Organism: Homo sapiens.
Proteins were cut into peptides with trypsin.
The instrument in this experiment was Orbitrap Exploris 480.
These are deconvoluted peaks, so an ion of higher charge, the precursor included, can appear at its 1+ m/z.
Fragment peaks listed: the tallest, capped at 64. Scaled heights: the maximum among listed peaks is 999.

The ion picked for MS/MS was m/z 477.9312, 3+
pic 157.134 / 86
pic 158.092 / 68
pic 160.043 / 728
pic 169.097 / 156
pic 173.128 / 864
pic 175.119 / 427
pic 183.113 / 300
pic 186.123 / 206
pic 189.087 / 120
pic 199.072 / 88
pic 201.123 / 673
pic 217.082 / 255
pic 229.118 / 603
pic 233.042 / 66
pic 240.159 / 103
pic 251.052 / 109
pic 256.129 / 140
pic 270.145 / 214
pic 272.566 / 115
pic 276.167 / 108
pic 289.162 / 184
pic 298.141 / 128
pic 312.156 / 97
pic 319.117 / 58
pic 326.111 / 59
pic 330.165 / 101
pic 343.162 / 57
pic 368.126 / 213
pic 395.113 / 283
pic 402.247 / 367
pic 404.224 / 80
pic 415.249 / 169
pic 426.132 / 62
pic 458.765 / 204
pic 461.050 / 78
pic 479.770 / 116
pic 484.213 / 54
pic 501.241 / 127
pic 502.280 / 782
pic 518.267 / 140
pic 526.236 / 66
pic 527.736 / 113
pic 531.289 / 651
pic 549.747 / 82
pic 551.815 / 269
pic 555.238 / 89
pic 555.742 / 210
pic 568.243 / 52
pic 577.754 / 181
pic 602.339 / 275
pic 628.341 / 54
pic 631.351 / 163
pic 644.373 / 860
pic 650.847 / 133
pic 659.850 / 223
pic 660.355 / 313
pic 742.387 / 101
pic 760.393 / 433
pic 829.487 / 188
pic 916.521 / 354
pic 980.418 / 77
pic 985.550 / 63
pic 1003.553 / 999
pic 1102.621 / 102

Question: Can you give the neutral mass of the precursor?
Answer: A neutral mass of 1430.772 Da follows from (m/z − 1.00728) × 3.

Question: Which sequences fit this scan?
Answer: LDTVSSK[Carbamidomethyl]IELNR, good

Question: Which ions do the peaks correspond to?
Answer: 175.119 [y1 +R]; 289.162 [y2 +N]; 402.247 [y3 +L]; 531.289 [y4 +E]; 644.373 [y5 +I]; 829.487 [y6 +K[Carbamidomethyl]]; 415.249 [y6^2+]; 916.521 [y7 +S]; 458.765 [y7^2+]; 1003.553 [y8 +S]; 502.280 [y8^2+]; 1102.621 [y9 +V]; 551.815 [y9^2+]; 602.339 [y10^2+ +T]; 659.850 [y11^2+ +D]; 229.118 [b2 +LD]; 330.165 [b3 +T]; 158.092 [y1-NH3]; 985.550 [y8-H2O]; 650.847 [y11-H2O^2+]; 312.156 [b3-H2O]; 201.123 [a2]; 189.087 [int DT-CO]; 199.072 [int DT-H2O]; 217.082 [int DT]; 660.355 [y11^2+ isotope]